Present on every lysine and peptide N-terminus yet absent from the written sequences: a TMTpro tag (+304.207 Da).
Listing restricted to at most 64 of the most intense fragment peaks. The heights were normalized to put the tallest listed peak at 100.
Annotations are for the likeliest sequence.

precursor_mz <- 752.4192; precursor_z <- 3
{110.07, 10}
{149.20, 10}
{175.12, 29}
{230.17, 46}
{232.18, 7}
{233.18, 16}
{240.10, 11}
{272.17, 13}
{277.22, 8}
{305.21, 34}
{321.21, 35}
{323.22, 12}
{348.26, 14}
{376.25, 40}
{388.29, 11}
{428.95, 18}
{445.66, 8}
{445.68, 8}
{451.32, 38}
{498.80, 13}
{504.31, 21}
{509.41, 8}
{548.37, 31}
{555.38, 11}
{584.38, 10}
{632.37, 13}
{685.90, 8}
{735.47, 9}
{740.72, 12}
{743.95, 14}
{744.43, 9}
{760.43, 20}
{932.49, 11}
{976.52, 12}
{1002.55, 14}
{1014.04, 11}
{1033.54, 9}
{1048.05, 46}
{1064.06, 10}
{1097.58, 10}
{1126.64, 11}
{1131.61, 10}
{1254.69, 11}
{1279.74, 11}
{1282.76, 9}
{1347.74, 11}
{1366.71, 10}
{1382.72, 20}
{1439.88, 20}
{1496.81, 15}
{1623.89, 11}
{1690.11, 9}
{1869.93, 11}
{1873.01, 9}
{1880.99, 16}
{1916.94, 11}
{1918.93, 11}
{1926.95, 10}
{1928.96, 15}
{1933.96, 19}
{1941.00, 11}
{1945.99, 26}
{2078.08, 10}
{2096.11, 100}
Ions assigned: b1 376.25 | tag ion 305.21 | y1 175.12 | b2 504.31 | b4 760.43 | y8 1382.72 | b6 1002.55 | a1 348.26 | b3 632.37 | y5^2+ 498.80 | y10 1623.89 | y3 735.47
Candidate sequences: {"AQQQLEQEFNQKR": 0.99}
Modified residues: only the fixed ones | Elemental formula: C85[13C]14H161N25[15N]4O30 | Precursor error: +1.9 ppm | Backbone bonds with an ion: 9 of 12 | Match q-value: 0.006 | Measured neutral mass: 2254.236 Da

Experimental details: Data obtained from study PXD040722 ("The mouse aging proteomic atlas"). Organism: Mus musculus. Sample details: strain: C57BL/6J; genotype: wild type; mixed in run: ages 6, 15, 24 and 30 months. The digest was prepared with trypsin. Instrument = Orbitrap Fusion Lumos.